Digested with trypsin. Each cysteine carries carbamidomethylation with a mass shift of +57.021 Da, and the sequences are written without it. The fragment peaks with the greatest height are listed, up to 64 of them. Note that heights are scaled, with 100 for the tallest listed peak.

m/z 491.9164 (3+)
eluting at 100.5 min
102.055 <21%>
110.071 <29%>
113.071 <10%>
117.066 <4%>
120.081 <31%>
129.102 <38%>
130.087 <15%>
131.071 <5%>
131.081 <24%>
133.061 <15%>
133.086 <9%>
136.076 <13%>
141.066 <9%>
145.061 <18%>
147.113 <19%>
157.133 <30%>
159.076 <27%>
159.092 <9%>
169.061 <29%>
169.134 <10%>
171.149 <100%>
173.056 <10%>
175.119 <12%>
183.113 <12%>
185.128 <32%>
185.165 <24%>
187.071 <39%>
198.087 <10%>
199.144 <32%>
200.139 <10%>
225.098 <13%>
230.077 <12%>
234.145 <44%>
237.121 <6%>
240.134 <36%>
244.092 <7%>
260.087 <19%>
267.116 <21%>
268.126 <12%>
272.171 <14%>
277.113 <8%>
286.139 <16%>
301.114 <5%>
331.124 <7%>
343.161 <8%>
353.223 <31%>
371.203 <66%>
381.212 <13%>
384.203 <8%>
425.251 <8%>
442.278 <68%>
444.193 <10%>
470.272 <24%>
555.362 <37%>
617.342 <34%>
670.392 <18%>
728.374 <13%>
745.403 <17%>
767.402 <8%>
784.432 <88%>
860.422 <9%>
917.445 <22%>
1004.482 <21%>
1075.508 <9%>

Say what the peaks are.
{"371.203": "y3", "234.145": "y2", "187.071": "b2", "129.102": "y1-18", "617.342": "y5", "120.081": "imm. F", "110.071": "imm. H", "169.061": "b2-18", "159.076": "a2", "470.272": "y4", "917.445": "y8", "102.055": "a1", "147.113": "y1", "260.087": "int SGD", "745.403": "y6", "286.139": "b3", "130.087": "y1-17", "728.374": "y6-17", "381.212": "b4-18", "268.126": "b3-18", "1075.508": "y10", "860.422": "y7", "384.203": "int FVH", "331.124": "int ASGD", "301.114": "int GDQ"}

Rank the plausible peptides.
EGVIASGDQFVHSK
How sure: confident

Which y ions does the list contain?
y1, y2, y3, y4, y5, y6, y7, y8 and y10.